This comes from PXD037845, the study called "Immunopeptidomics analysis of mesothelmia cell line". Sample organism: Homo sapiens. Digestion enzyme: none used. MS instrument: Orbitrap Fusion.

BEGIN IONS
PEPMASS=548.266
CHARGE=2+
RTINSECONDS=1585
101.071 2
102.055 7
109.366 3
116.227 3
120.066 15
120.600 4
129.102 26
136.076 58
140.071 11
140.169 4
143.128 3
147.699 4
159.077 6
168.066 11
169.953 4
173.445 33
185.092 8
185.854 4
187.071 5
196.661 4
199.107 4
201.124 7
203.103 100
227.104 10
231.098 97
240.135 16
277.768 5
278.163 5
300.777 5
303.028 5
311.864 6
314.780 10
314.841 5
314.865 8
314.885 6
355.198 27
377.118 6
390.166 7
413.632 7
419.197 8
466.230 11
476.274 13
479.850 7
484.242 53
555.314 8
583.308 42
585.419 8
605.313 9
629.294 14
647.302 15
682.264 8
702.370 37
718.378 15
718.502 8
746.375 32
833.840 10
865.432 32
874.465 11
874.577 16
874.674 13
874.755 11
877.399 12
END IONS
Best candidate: TEYPEKEVT, 99%
Elemental formula: C48H74N10O19
Theoretical neutral mass: 1094.5132 Da
Backbone bonds with an ion: 6 of 8
Source protein: Ferroptosis suppressor protein 1 (AIFM2, Q9BRQ8)
Identified fragments: 102.055 (y1-H2O), 120.066 (y1), 136.076 (Y immonium), 199.107 (int. PE-CO), 201.124 (y2-H2O), 203.103 (a2), 227.104 (int. PE), 231.098 (b2), 355.198 (int. PEK), 390.166 (int. EYP), 476.274 (y4), 484.242 (int. PEKE), 583.308 (int. PEKEV), 605.313 (y5), 702.370 (y6), 865.432 (y7), 877.399 (b7)